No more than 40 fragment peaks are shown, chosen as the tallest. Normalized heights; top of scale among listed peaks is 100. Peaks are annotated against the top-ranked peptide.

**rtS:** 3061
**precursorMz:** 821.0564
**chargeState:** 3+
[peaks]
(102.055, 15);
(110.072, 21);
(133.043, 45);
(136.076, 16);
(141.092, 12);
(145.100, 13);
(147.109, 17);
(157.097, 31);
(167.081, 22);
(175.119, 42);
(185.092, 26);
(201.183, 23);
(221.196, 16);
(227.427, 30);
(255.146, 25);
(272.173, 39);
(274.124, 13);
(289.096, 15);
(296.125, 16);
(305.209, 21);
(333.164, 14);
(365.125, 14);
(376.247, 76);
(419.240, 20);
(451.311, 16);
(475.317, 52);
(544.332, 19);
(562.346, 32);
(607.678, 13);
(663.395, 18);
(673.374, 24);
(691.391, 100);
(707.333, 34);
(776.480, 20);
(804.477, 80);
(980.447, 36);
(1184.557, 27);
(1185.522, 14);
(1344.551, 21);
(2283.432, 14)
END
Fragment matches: 175.119 is y1 | 272.173 is y2 | 419.240 is y3 | 707.333 is y5 | 980.447 is y7 | 1184.557 is y9 | 1344.551 is y10 | 376.247 is b1 | 475.317 is b2 | 562.346 is b3 | 691.391 is b4 | 804.477 is b5 | 255.146 is y2-NH3 | 544.332 is b3-H2O | 673.374 is b4-H2O | 663.395 is a4 | 776.480 is a5 | 157.097 is int(PS-CO) | 167.081 is int(PS-H2O) | 185.092 is int(PS) | 274.124 is int(C[+57.0215]L) | 289.096 is int(C[+57.0215]Q) | 365.125 is int(C[+57.0215]GF) | 102.055 is imm E | 133.043 is imm C(cam)
Sequence: [+304.2054]-AVSELPSEC[+57.0215]GFC[+57.0215]LC[+57.0215]QFPR, probability 99%
PTMs: an iTRAQ 8-plex tag on the N-terminus, carbamidomethylation on C9, carbamidomethylation on C12 and carbamidomethylation on C14
Molecular formula: C99[13C]7H165N28[15N]O32S3
Calculated monoisotopic mass: 2460.1543 Da
Mass error: -2.8 ppm
Residues whose order the peaks leave open: P6-E8, G10-F11, C12-L13, C14-Q15

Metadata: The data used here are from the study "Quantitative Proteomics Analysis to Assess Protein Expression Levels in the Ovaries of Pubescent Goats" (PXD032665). Species of origin: Capra hircus. The sample: strain: Anhui white goat; material: ovary; itraq mix: prepubertal and pubertal ovaries. The protein sample was treated with trypsin for digestion. What were the spectra measured on? Q Exactive HF.